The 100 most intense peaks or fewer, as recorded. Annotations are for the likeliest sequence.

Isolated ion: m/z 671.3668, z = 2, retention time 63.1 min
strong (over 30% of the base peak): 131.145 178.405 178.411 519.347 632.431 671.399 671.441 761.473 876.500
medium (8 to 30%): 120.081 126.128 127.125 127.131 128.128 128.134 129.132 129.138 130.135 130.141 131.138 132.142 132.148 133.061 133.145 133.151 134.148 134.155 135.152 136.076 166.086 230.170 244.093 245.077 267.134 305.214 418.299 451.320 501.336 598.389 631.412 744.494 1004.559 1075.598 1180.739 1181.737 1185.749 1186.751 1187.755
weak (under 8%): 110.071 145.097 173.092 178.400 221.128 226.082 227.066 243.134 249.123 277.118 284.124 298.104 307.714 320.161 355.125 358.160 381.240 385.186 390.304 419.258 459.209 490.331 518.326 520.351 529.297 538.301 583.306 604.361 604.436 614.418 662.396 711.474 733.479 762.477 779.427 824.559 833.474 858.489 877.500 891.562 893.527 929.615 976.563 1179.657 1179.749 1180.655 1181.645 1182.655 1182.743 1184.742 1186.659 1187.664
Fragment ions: y1 166.086, y2 267.134, b1 418.299, b2 519.347, b3 632.431, b4 761.473, b5 876.500, b6 1004.559, b7 1075.598, y2-H2O 249.123, y3-H2O 320.161, b2-H2O 501.336, b3-H2O 614.418, b5-H2O 858.489, a1 390.304, a3 604.436, a4 733.479, a6 976.563, int. LED 358.160, int. TLED 459.209, F immonium 120.081, whole tag 305.214, reporter 126.128, reporter 127.125, reporter 127.131, reporter 128.128, reporter 128.134, reporter 129.132, reporter 129.138, reporter 130.135, reporter 130.141, reporter 131.138, reporter 131.145, reporter 132.142, reporter 132.148, reporter 133.145, reporter 133.151, reporter 134.148, reporter 134.155, reporter 135.152, b2 isotope 520.351, b4 isotope 762.477, b5 isotope 877.500
Sequence: [TMTpro]-LTLEDQATF
Confidence: 99%
Also possible: n/a
Theoretical neutral mass: 1340.7148 Da | Matched intensity: 58% | Cleavages seen: 8 of 8 | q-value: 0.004 | From protein: Dystroglycan 1 (DAG1, Q14118) | Neutral mass: 1340.719 Da | Termini: one end was not made by the enzyme

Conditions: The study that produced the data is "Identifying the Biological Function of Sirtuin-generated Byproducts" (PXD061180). Taxon: Homo sapiens. Proteolysis was carried out with trypsin. The spectra come from Orbitrap Fusion Lumos, and fragmentation was by HCD.